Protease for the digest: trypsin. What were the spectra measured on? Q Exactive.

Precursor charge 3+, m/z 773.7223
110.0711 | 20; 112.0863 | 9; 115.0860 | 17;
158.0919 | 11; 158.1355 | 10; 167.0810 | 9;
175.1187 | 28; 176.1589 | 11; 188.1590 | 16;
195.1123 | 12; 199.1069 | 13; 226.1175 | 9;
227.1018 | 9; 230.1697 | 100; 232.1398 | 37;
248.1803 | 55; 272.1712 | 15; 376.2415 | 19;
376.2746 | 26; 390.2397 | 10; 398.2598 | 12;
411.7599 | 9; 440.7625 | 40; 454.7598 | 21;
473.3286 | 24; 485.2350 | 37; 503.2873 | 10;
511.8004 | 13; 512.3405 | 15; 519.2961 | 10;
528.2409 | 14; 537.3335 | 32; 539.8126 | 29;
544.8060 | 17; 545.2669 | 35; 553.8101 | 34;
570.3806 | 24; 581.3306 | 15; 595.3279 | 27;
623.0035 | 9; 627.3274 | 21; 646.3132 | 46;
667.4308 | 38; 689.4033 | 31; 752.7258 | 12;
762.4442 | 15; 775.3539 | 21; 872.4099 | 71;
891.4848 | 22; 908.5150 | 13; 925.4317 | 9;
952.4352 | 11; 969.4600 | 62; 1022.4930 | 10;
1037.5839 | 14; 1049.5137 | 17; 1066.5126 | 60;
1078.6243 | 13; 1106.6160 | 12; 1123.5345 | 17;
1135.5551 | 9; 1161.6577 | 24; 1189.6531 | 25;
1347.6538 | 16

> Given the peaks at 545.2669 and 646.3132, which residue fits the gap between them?
The difference is 101.0463, which corresponds to threonine (T), residue mass 101.0477.

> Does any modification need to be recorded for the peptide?
Yes, it is modified: a TMT 6/10/11-plex tag on the N-terminus and oxidation on M9.

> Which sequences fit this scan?
[+229.1629]-PARPQEPTM[+15.9949]PPPETPSEGR - almost certain

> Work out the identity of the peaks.
175.1187 (y1); 232.1398 (y2); 545.2669 (y5); 646.3132 (y6); 775.3539 (y7); 872.4099 (y8); 969.4600 (y9); 485.2350 (y9²⁺); 1066.5126 (y10); 398.2598 (b2); 390.2397 (b5²⁺); 908.5150 (b6); 454.7598 (b6²⁺); 503.2873 (b7²⁺); 1106.6160 (b8); 553.8101 (b8²⁺); 627.3274 (b9²⁺); 158.0919 (y1-NH3); 528.2409 (y5-NH3); 952.4352 (y9-NH3); 1347.6538 (y13-CH4SO); 537.3335 (b3-NH3); 762.4442 (b5-NH3); 891.4848 (b6-NH3); 544.8060 (b8-H2O²⁺); 1189.6531 (b9-CH4SO); 1078.6243 (a8); 195.1123 (internal PP); 199.1069 (internal PT); 226.1175 (internal PQ); 227.1018 (internal EP); 112.0863 (immonium R-NH3); 230.1697 (tag ion)

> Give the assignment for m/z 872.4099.
The peak at m/z 872.4099 belongs to y8, i.e. the last 8 residues (PETPSEGR), charge 1+.